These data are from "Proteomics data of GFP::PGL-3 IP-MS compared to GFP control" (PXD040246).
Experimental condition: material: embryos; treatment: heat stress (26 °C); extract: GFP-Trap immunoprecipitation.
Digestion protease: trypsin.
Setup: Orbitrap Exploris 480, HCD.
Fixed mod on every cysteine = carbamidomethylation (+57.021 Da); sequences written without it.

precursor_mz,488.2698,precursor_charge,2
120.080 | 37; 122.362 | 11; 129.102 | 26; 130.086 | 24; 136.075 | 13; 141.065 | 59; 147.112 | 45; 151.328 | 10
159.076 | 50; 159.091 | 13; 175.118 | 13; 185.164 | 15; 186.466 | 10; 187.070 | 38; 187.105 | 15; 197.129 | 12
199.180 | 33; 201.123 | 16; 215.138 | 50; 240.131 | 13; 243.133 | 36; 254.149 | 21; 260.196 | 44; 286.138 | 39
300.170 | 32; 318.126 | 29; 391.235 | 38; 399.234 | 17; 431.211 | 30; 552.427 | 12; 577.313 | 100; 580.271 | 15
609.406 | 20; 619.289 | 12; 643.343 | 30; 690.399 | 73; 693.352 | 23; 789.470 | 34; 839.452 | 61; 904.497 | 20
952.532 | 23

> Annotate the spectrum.
y1 +K 147.112
y2 +I 260.196
y3 +M 391.235
y4 +W 577.313
y5 +I 690.399
y6 +V 789.470
y7 +D 904.497
b2 +AD 187.070
b3 +V 286.138
y1-18 129.102
y1-17 130.086
a2 159.076
IW internal 300.170
WM internal 318.126
VIW internal 399.234
IWM internal 431.211
Imm-W 159.091

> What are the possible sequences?
ADVIWMIK - 99%

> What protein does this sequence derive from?
Tubulin--tyrosine ligase-like protein 12 (ttll-12, Q09512), residues 356 to 363.

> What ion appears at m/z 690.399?
m/z 690.399 is assigned as y5, that is, the last 5 residues (IWMIK), charge 1+.